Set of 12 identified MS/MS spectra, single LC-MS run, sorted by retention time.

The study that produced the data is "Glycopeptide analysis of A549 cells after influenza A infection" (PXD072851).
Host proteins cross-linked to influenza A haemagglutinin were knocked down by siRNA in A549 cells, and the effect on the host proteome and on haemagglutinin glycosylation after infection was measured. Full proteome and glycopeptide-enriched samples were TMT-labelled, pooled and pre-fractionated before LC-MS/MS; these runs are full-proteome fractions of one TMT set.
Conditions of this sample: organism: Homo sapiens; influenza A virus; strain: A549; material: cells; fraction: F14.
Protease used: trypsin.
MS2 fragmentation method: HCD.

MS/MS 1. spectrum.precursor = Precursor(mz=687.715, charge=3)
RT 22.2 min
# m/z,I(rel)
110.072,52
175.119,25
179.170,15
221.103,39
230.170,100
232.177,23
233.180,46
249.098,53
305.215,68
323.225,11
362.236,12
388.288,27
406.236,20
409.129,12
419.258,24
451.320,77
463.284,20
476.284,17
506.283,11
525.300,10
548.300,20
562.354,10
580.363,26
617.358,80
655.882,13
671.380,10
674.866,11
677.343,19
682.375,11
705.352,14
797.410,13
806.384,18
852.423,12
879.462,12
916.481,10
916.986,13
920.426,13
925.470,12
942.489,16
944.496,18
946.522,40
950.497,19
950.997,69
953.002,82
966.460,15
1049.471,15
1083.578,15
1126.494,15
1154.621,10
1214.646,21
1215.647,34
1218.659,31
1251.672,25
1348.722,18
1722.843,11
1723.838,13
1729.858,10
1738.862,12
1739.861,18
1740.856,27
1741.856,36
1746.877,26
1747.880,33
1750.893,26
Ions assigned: 451.32 -> y1, 580.36 -> y2, 419.26 -> b1, 548.30 -> b2, 677.34 -> b3, 806.38 -> b4, 920.43 -> b5, 1049.47 -> b6, 562.35 -> y2-H2O, 305.22 -> tag ion
Assignment: [TMTpro]-NEEENEK[TMTpro]EK[TMTpro]
Confidence: probable, 90%
Modified residues: a TMTpro tag on the N-terminus, a TMTpro tag on K7 and a TMTpro tag on K9; Calculated monoisotopic mass: 2060.1207 Da; Source protein: Proteasome adapter and scaffold protein ECM29 (ECPAS, Q5VYK3); Order not shown by the fragments: none

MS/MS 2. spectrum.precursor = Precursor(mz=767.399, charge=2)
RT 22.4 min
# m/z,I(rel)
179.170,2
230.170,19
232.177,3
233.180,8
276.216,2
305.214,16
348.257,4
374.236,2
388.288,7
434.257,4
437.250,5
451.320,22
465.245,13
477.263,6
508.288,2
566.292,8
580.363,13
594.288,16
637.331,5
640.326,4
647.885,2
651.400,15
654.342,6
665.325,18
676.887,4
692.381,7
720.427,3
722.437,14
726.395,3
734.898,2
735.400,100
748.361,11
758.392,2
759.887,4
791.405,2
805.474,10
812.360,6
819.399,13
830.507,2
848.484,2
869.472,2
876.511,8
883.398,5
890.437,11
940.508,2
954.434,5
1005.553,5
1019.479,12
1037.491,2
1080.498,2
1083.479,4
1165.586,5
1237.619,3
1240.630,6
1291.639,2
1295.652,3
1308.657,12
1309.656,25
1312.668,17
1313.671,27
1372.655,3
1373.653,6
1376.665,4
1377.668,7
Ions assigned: 451.32 -> y1, 580.36 -> y2, 651.40 -> y3, 722.44 -> y4, 869.47 -> y5, 940.51 -> y6, 465.25 -> b1, 594.29 -> b2, 665.33 -> b3, 812.36 -> b4, 883.40 -> b5, 954.43 -> b6, 1083.48 -> b7, 805.47 -> y5-CH4SO, 876.51 -> y6-CH4SO, 1005.55 -> y7-CH4SO, 748.36 -> b4-CH4SO, 819.40 -> b5-CH4SO, 890.44 -> b6-CH4SO, 1019.48 -> b7-CH4SO, 437.25 -> a1, 566.29 -> a2, 637.33 -> a3, 735.40 -> precursor-CH4SO²⁺, 758.39 -> precursor-H2O²⁺, 305.21 -> tag ion
Assignment: [TMTpro]-C[Carbamidomethyl]EAM[Oxidation]AAEK[TMTpro]
Confidence: secure, 99%
Modified residues: a TMTpro tag on the N-terminus, carbamidomethylation on C1, oxidation on M4 and a TMTpro tag on K8; Calculated monoisotopic mass: 1532.7824 Da; Source protein: Vesicle transport protein USE1 (USE1, Q9NZ43); Order not shown by the fragments: none

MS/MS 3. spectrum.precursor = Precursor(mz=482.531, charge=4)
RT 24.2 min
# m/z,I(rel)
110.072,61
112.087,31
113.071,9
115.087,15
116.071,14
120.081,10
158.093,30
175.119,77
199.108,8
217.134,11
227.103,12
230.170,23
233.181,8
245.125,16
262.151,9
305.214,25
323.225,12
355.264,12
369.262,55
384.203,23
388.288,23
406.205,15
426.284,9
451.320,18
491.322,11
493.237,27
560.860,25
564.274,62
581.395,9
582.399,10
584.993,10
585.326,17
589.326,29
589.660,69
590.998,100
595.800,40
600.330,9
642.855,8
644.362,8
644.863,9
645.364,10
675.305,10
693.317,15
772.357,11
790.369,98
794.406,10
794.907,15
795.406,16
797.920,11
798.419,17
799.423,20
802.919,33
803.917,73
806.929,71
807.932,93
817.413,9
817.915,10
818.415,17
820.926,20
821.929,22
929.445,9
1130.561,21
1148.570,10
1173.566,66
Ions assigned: 175.12 -> y1, 262.15 -> y2, 406.21 -> y4, 493.24 -> y5, 564.27 -> y6, 693.32 -> y7, 790.37 -> y8, 595.80 -> y11²⁺, 369.26 -> b1²⁺, 491.32 -> b3²⁺, 158.09 -> y1-NH3, 245.13 -> y2-NH3, 675.31 -> y7-H2O, 772.36 -> y8-H2O, 929.45 -> y9-NH3, 1173.57 -> y11-NH3, 560.86 -> b4-NH3²⁺, 112.09 -> imm. R-NH3, 120.08 -> imm. F, 305.21 -> tag ion
Assignment: [TMTpro]-K[TMTpro]PFRPEASGSSR
Confidence: secure, 99%
Modified residues: a TMTpro tag on the N-terminus and a TMTpro tag on K1; Calculated monoisotopic mass: 1926.0932 Da; Source protein: Chromodomain-helicase-DNA-binding protein 2 (CHD2, O14647); Order not shown by the fragments: P2-F3, G9-S10

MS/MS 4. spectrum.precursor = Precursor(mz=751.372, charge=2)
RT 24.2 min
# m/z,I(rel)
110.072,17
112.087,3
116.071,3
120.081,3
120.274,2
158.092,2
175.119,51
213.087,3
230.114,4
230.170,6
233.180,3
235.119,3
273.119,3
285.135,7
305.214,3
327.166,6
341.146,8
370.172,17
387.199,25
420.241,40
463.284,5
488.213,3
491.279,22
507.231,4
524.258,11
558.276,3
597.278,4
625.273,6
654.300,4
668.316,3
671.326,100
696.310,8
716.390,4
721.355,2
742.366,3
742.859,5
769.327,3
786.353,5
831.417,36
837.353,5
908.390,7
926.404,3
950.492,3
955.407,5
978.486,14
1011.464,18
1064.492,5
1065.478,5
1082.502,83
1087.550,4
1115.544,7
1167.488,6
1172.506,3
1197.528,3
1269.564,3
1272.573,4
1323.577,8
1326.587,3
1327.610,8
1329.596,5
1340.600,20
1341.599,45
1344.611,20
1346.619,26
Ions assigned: 175.12 -> y1, 387.20 -> y3, 524.26 -> y4, 671.33 -> y5, 786.35 -> y6, 1011.46 -> y8, 1082.50 -> y9, 420.24 -> b1, 491.28 -> b2, 716.39 -> b4, 831.42 -> b5, 978.49 -> b6, 1115.54 -> b7, 558.28 -> b7²⁺, 158.09 -> y1-NH3, 273.12 -> y2-NH3, 370.17 -> y3-NH3, 507.23 -> y4-NH3, 654.30 -> y5-NH3, 769.33 -> y6-NH3, 1064.49 -> y9-H2O, 1065.48 -> y9-NH3, 463.28 -> a2, 950.49 -> a6, 1087.55 -> a7, 742.37 -> precursor-H2O²⁺, 742.86 -> precursor-NH3²⁺, 213.09 -> internal-PD, 235.12 -> internal-HP, 285.14 -> internal-FH, 341.15 -> internal-PQD, 488.21 -> internal-PQDF, 625.27 -> internal-PQDFH, 110.07 -> imm. H, 112.09 -> imm. R-NH3, 120.08 -> imm. F, 305.21 -> tag ion
Assignment: [TMTpro]-DAPQDFHPDR
Confidence: secure, 99%
Modified residues: a TMTpro tag on the N-terminus; Calculated monoisotopic mass: 1500.7282 Da; Source protein: Filamin-A (FLNA, P21333); Order not shown by the fragments: P3-Q4, P8-D9

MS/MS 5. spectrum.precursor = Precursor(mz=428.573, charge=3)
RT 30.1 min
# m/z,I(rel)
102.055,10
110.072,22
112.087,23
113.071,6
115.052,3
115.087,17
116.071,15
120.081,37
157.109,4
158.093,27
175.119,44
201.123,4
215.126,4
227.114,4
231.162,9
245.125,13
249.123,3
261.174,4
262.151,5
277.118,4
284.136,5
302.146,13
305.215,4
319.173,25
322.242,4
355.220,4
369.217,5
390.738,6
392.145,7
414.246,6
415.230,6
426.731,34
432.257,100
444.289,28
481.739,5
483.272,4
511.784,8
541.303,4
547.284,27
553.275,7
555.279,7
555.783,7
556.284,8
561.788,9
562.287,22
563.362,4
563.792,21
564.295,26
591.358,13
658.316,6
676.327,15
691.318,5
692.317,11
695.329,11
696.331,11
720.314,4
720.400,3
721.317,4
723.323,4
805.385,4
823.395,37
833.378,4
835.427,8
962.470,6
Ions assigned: 175.12 -> y1, 262.15 -> y2, 319.17 -> y3, 432.26 -> y4, 547.28 -> y5, 676.33 -> y6, 823.40 -> y7, 231.16 -> b1²⁺, 369.22 -> b3²⁺, 426.73 -> b4²⁺, 483.27 -> b5²⁺, 511.78 -> b6²⁺, 157.11 -> y1-H2O, 158.09 -> y1-NH3, 245.13 -> y2-NH3, 302.15 -> y3-NH3, 414.25 -> y4-H2O, 415.23 -> y4-NH3, 658.32 -> y6-H2O, 805.39 -> y7-H2O, 591.36 -> b2-NH3, 720.40 -> b3-NH3, 835.43 -> b4-NH3, 249.12 -> internal-FE-CO, 277.12 -> internal-FE, 392.15 -> internal-FED, 102.06 -> imm. E, 112.09 -> imm. R-NH3, 120.08 -> imm. F, 305.22 -> tag ion
Assignment: [TMTpro]-RFEDLGSR
Confidence: secure, 99%
Modified residues: a TMTpro tag on the N-terminus; Calculated monoisotopic mass: 1282.6954 Da; Source protein: YLP motif-containing protein 1 (YLPM1, P49750); Order not shown by the fragments: none

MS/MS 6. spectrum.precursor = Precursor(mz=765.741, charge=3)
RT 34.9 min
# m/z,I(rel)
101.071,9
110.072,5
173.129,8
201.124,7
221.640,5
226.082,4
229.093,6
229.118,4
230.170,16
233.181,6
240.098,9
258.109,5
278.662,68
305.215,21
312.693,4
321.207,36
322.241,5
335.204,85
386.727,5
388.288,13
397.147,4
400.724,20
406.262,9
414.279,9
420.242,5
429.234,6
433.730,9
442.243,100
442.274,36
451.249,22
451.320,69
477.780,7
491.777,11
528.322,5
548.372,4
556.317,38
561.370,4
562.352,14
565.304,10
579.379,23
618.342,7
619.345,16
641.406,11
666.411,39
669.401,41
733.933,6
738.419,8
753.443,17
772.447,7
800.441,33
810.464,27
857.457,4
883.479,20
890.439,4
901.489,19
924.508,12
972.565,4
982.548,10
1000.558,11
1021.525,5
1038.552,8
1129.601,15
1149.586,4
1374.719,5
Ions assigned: 451.32 -> y1, 579.38 -> y2, 666.41 -> y3, 753.44 -> y4, 810.46 -> y5, 924.51 -> y6, 1038.55 -> y7, 442.27 -> b1, 221.64 -> b1²⁺, 556.32 -> b2, 278.66 -> b2²⁺, 669.40 -> b3, 335.20 -> b3²⁺, 800.44 -> b4, 400.72 -> b4²⁺, 901.49 -> b5, 451.25 -> b5²⁺, 1000.56 -> b6, 1129.60 -> b7, 565.30 -> b7²⁺, 561.37 -> y2-H2O, 562.35 -> y2-NH3, 1021.53 -> y7-NH3, 1149.59 -> y8-NH3, 883.48 -> b5-H2O, 442.24 -> b5-H2O²⁺, 982.55 -> b6-H2O, 491.78 -> b6-H2O²⁺, 414.28 -> a1, 528.32 -> a2, 641.41 -> a3, 772.45 -> a4, 972.57 -> a6, 173.13 -> internal-TV-CO, 201.12 -> internal-TV, 229.09 -> internal-NN, 229.12 -> internal-VE, 240.10 -> internal-EQ-H2O, 258.11 -> internal-EQ, 101.07 -> imm. Q, 110.07 -> imm. H, 305.22 -> tag ion
Assignment: [TMTpro]-HNLMTVEQNNGSSQK[TMTpro]
Confidence: secure, 99%
Modified residues: a TMTpro tag on the N-terminus and a TMTpro tag on K15; Calculated monoisotopic mass: 2294.1934 Da; Source protein: Serine/threonine-protein kinase PRP4 homolog (PRP4K, Q13523); Order not shown by the fragments: none

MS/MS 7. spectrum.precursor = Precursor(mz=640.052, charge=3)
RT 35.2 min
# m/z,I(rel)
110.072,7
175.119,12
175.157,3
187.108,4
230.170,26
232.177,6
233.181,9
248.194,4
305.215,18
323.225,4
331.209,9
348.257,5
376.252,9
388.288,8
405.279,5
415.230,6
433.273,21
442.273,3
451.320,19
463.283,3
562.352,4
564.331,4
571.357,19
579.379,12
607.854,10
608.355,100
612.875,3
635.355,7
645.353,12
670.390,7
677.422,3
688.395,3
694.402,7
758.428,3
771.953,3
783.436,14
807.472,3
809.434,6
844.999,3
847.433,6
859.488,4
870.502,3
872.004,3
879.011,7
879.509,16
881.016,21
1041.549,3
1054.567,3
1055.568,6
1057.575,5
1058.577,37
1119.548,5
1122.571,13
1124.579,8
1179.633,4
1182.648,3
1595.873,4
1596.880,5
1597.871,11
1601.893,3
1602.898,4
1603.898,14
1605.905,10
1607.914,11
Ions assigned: 451.32 -> y1, 579.38 -> y2, 694.40 -> y3, 809.43 -> y4, 771.95 -> y8²⁺, 376.25 -> b1, 463.28 -> b2, 564.33 -> b3, 677.42 -> b4, 612.88 -> b6²⁺, 670.39 -> b7²⁺, 562.35 -> y2-NH3, 348.26 -> a1, 305.22 -> tag ion
Assignment: [TMTpro]-ASTLK[TMTpro]DDQK[TMTpro]
Confidence: probable, 90%
Modified residues: a TMTpro tag on the N-terminus, a TMTpro tag on K5 and a TMTpro tag on K9; Calculated monoisotopic mass: 1917.1353 Da; Source protein: Trafficking protein particle complex subunit 11 (TRAPPC11, Q7Z392); Order not shown by the fragments: none

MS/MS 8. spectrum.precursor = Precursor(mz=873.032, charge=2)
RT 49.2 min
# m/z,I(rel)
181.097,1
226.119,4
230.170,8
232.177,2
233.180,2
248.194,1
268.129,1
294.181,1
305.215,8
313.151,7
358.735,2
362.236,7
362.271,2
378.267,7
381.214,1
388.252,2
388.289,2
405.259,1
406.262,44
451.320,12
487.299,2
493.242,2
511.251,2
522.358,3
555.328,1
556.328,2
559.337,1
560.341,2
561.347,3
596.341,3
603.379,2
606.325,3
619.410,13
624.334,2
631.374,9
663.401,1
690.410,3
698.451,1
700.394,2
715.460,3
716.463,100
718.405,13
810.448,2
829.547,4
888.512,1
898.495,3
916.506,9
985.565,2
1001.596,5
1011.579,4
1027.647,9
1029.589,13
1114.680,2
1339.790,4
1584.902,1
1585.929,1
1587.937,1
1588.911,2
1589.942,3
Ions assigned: 451.32 -> y1, 522.36 -> y2, 619.41 -> y3, 716.46 -> y4, 829.55 -> y5, 1027.65 -> y7, 1114.68 -> y8, 1339.79 -> y10, 406.26 -> b1, 631.37 -> b3, 718.41 -> b4, 916.51 -> b6, 1029.59 -> b7, 698.45 -> y4-H2O, 700.39 -> b4-H2O, 898.50 -> b6-H2O, 1011.58 -> b7-H2O, 378.27 -> a1, 603.38 -> a3, 690.41 -> a4, 888.51 -> a6, 1001.60 -> a7, 226.12 -> internal-PQ, 313.15 -> internal-PQS, 511.25 -> internal-PQSPT, 624.33 -> internal-PQSPTL, 305.22 -> tag ion
Assignment: [TMTpro]-TPQSPTLPPAK[TMTpro]
Confidence: probable, 90%
Modified residues: a TMTpro tag on the N-terminus and a TMTpro tag on K11; Calculated monoisotopic mass: 1744.0380 Da; Source protein: Coxsackievirus and adenovirus receptor (CXADR, P78310); Order not shown by the fragments: P2-Q3, P5-T6

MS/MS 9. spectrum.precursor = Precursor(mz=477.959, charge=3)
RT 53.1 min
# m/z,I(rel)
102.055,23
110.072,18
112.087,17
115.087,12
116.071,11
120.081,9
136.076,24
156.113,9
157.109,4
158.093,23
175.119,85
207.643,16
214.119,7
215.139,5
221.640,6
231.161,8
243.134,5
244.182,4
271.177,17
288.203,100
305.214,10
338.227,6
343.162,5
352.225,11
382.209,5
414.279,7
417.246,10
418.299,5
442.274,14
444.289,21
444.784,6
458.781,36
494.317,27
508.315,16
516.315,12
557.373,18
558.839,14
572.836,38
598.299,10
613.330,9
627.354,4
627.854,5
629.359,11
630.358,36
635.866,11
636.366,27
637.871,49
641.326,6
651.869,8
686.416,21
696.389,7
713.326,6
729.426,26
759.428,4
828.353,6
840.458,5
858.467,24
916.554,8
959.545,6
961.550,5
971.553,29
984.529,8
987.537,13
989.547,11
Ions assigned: 175.12 -> y1, 288.20 -> y2, 417.25 -> y3, 516.32 -> y4, 630.36 -> y5, 729.43 -> y6, 858.47 -> y7, 971.55 -> y8, 231.16 -> b1²⁺, 352.23 -> b3²⁺, 916.55 -> b5, 458.78 -> b5²⁺, 508.32 -> b6²⁺, 572.84 -> b7²⁺, 157.11 -> y1-H2O, 158.09 -> y1-NH3, 271.18 -> y2-NH3, 613.33 -> y5-NH3, 840.46 -> y7-H2O, 557.37 -> b2-NH3, 686.42 -> b3-NH3, 214.12 -> internal-VN, 215.14 -> internal-IE-CO, 243.13 -> internal-IE, 343.16 -> internal-EVN, 102.06 -> imm. E, 112.09 -> imm. R-NH3, 305.21 -> tag ion
Assignment: [TMTpro]-RIEVNVELR
Confidence: secure, 99%
Modified residues: a TMTpro tag on the N-terminus; Calculated monoisotopic mass: 1430.8530 Da; Source protein: Importin subunit alpha-1 (KPNA2, P52292); Order not shown by the fragments: none

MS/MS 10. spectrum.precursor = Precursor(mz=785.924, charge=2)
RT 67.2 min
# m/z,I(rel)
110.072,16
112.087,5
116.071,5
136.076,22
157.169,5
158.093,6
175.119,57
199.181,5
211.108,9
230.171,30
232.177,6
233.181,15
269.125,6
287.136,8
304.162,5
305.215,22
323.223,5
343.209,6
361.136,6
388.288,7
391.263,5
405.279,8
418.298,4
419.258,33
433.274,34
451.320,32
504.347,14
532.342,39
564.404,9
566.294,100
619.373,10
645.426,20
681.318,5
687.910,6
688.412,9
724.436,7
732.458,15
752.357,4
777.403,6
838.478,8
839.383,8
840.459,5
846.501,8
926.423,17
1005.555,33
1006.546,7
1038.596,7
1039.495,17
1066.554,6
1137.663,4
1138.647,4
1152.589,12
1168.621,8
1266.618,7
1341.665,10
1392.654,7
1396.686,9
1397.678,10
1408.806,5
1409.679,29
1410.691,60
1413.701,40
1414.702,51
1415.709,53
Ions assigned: 175.12 -> y1, 304.16 -> y2, 566.29 -> y4, 681.32 -> y5, 752.36 -> y6, 839.38 -> y7, 926.42 -> y8, 1152.59 -> y10, 419.26 -> b1, 532.34 -> b2, 645.43 -> b3, 732.46 -> b4, 1005.56 -> b7, 1168.62 -> b8, 158.09 -> y1-NH3, 287.14 -> y2-NH3, 391.26 -> a1, 504.35 -> a2, 361.14 -> internal-SSAD, 112.09 -> imm. R-NH3, 136.08 -> imm. Y, 305.22 -> tag ion
Assignment: [TMTpro]-NILSSADYVER
Confidence: secure, 99%
Modified residues: a TMTpro tag on the N-terminus; Calculated monoisotopic mass: 1569.8323 Da; Source protein: Syntaxin-4 (STX4, Q12846); Order not shown by the fragments: none

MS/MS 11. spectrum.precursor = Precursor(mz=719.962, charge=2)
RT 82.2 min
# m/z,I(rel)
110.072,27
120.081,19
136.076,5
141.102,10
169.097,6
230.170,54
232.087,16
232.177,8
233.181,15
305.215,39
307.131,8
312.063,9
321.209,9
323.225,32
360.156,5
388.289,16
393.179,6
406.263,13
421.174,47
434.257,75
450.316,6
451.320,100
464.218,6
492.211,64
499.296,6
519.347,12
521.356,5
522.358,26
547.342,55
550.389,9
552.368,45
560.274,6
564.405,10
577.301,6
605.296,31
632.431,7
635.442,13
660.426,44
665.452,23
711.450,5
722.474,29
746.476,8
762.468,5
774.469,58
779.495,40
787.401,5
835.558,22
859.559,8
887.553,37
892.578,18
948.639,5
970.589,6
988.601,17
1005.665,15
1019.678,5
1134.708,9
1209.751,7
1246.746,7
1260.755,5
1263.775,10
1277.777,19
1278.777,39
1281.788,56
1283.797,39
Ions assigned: 451.32 -> y1, 552.37 -> y2, 665.45 -> y3, 779.50 -> y4, 892.58 -> y5, 1005.67 -> y6, 434.26 -> b1, 547.34 -> b2, 660.43 -> b3, 774.47 -> b4, 887.55 -> b5, 988.60 -> b6, 762.47 -> y4-NH3, 970.59 -> b6-H2O, 406.26 -> a1, 519.35 -> a2, 632.43 -> a3, 746.48 -> a4, 859.56 -> a5, 711.45 -> precursor-NH3²⁺, 305.22 -> tag ion
Assignment: [TMTpro]-ELLNLTK[TMTpro]
Confidence: secure, 99%
Modified residues: a TMTpro tag on the N-terminus and a TMTpro tag on K7; Calculated monoisotopic mass: 1437.9052 Da; Order not shown by the fragments: none

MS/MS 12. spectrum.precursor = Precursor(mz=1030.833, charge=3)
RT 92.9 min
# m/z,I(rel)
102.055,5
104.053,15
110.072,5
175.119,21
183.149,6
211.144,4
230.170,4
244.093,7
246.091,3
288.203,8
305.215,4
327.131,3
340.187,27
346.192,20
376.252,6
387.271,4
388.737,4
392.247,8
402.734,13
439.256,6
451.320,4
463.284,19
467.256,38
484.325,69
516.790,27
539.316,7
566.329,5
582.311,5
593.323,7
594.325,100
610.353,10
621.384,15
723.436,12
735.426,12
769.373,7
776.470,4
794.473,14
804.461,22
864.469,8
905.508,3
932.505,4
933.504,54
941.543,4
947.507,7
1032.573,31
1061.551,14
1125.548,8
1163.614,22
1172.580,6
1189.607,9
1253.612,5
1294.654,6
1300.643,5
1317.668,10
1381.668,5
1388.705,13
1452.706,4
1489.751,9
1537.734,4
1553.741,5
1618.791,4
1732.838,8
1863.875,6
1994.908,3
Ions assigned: 175.12 -> y1, 288.20 -> y2, 387.27 -> y3, 484.33 -> y4, 621.38 -> y5, 735.43 -> y6, 864.47 -> y7, 1125.55 -> y9, 1253.61 -> y10, 1381.67 -> y11, 1452.71 -> y12, 1553.74 -> y13, 392.25 -> b1, 463.28 -> b2, 594.33 -> b3, 804.46 -> b5, 933.50 -> b6, 1032.57 -> b7, 1163.61 -> b8, 1294.65 -> b9, 1537.73 -> b11, 947.51 -> y8-CH4SO, 1061.55 -> y9-CH4SO, 1189.61 -> y10-CH4SO, 1317.67 -> y11-CH4SO, 1388.71 -> y12-CH4SO, 1489.75 -> y13-CH4SO, 1618.79 -> y14-CH4SO, 1732.84 -> y15-CH4SO, 1863.88 -> y16-CH4SO, 1994.91 -> y17-CH4SO, 566.33 -> a3, 776.47 -> a5, 905.51 -> a6, 183.15 -> internal-PI-CO, 211.14 -> internal-PI, 244.09 -> internal-NE, 246.09 -> internal-MN, 340.19 -> internal-PIE, 439.26 -> internal-PIEV, 102.06 -> imm. E, 104.05 -> imm. M, 110.07 -> imm. H, 305.22 -> tag ion
Assignment: [TMTpro]-SAMPIEVMMNETAQQNM[Oxidation]ENHPVIR
Confidence: secure, 99%
Modified residues: a TMTpro tag on the N-terminus and oxidation on M17; Calculated monoisotopic mass: 3089.4727 Da; Source protein: Cleavage stimulation factor subunit 1 (CSTF1, Q05048); Order not shown by the fragments: P4-I5, N10-E11, N16-M17